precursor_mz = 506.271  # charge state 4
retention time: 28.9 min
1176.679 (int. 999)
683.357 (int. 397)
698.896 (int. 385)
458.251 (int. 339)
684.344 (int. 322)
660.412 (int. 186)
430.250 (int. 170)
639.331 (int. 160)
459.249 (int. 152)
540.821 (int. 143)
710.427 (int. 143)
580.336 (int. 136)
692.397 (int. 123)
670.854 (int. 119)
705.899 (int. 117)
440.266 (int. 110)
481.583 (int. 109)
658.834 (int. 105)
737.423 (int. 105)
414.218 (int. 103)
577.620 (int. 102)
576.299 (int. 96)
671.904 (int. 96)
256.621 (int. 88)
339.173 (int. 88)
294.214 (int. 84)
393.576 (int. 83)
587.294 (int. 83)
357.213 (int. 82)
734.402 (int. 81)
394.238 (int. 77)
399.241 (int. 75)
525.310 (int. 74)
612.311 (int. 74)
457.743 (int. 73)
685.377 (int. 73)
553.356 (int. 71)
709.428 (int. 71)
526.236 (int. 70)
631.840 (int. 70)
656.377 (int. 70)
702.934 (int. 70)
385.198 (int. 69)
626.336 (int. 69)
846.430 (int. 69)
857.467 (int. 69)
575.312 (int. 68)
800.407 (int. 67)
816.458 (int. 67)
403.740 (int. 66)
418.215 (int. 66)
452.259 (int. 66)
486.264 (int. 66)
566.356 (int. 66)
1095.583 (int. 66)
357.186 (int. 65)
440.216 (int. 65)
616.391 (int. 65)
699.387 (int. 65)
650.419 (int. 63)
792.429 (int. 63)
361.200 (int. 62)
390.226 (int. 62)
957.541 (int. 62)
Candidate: RAETPAGYPC[+57.0215]IRPIH[+57.0215]VK
Confidence in the match: 35%
Precursor neutral mass: 2021.055 Da
Ions assigned:
1176.679 (int. 999) (y9)
683.357 (int. 397) (b7)
698.896 (int. 385) (y11++)
458.251 (int. 339) (?)
684.344 (int. 322) (?)
660.412 (int. 186) (?)
430.250 (int. 170) (?)
639.331 (int. 160) (?)
459.249 (int. 152) (?)
540.821 (int. 143) (?)
710.427 (int. 143) (?)
580.336 (int. 136) (y9-NH3++)
692.397 (int. 123) (?)
670.854 (int. 119) (?)
705.899 (int. 117) (?)
440.266 (int. 110) (y3)
481.583 (int. 109) (?)
658.834 (int. 105) (?)
737.423 (int. 105) (internal-PC[+57.0215]IRPI)
414.218 (int. 103) (?)
577.620 (int. 102) (?)
576.299 (int. 96) (?)
671.904 (int. 96) (?)
256.621 (int. 88) (?)
339.173 (int. 88) (b3-H2O)
294.214 (int. 84) (?)
393.576 (int. 83) (?)
587.294 (int. 83) (?)
357.213 (int. 82) (?)
734.402 (int. 81) (y12++)
394.238 (int. 77) (?)
399.241 (int. 75) (?)
525.310 (int. 74) (?)
612.311 (int. 74) (?)
457.743 (int. 73) (?)
685.377 (int. 73) (?)
553.356 (int. 71) (y4)
709.428 (int. 71) (?)
526.236 (int. 70) (?)
631.840 (int. 70) (?)
656.377 (int. 70) (?)
702.934 (int. 70) (?)
385.198 (int. 69) (?)
626.336 (int. 69) (b6)
846.430 (int. 69) (b8)
857.467 (int. 69) (?)
575.312 (int. 68) (?)
800.407 (int. 67) (?)
816.458 (int. 67) (?)
403.740 (int. 66) (?)
418.215 (int. 66) (?)
452.259 (int. 66) (?)
486.264 (int. 66) (?)
566.356 (int. 66) (?)
1095.583 (int. 66) (?)
357.186 (int. 65) (b3)
440.216 (int. 65) (?)
616.391 (int. 65) (?)
699.387 (int. 65) (?)
650.419 (int. 63) (?)
792.429 (int. 63) (?)
361.200 (int. 62) (?)
390.226 (int. 62) (?)
957.541 (int. 62) (?)

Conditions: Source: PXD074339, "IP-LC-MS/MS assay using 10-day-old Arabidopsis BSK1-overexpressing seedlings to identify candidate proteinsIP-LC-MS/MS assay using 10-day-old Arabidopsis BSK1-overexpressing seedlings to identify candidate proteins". Sample: Arabidopsis thaliana. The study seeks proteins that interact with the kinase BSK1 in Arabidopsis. Recorded for this sample: material: seedlings; time: 10 days; extract: anti-GFP immunoprecipitation. The protease here was trypsin. Acquisition: CID on timsTOF Pro.